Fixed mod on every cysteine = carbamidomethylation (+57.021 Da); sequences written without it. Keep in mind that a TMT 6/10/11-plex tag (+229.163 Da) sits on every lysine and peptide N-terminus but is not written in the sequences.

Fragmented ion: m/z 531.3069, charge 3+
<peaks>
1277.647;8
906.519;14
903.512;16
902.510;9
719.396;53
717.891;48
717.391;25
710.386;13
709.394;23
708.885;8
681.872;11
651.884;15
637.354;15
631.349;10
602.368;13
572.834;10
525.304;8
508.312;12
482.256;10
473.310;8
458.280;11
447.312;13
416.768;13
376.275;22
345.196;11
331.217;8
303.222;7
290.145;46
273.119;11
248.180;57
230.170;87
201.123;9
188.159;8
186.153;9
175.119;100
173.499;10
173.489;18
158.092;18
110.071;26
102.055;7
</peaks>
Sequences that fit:
- TSGKLDIEDR [0.99]
Mods: only the fixed ones | Molecular formula: C62[13C]8H120N16[15N]2O23 | Calculated monoisotopic mass: 1590.8983 Da | Share of listed intensity explained: 44% | Residues the ladder does not order: S2-K4, D6-E8
Marked peaks: 102.06 is imm E | 158.09 is y1-NH3 | 175.12 is y1 | 230.17 is whole tag | 273.12 is y2-NH3 | 290.15 is y2 | 303.22 is a1 | 331.22 is b1 | 416.77 is b4(2+) | 473.31 is b5(2+) | 525.30 is prec-H2O(3+) | 631.35 is y9(2+) | 651.88 is b8(2+) | 709.39 is b9(2+)

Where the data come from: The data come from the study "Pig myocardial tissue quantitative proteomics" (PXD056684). organism=Sus scrofa domesticus. The study asks how low cumulative doses of doxorubicin affect the myocardium of pigs with pre-existing left ventricular pressure overload from aortic banding. Sixteen pigs were split into control, doxorubicin, banding and banding plus doxorubicin groups, and the heart tissue was analysed by TMT10plex quantitative proteomics, with groups mixed within each multiplex run. Myocardial proteins were digested with trypsin on 30K filters and labelled with TMT10plex. Peptides were separated on a 50 cm C18 nano-column with a 300 min gradient and analysed on an Orbitrap Fusion by DDA with HCD fragmentation. Recorded for this sample: strain: Large White; material: myocardial tissue. Peptides were produced with trypsin as the protease. MS2 spectra: HCD, acquired on Orbitrap Fusion.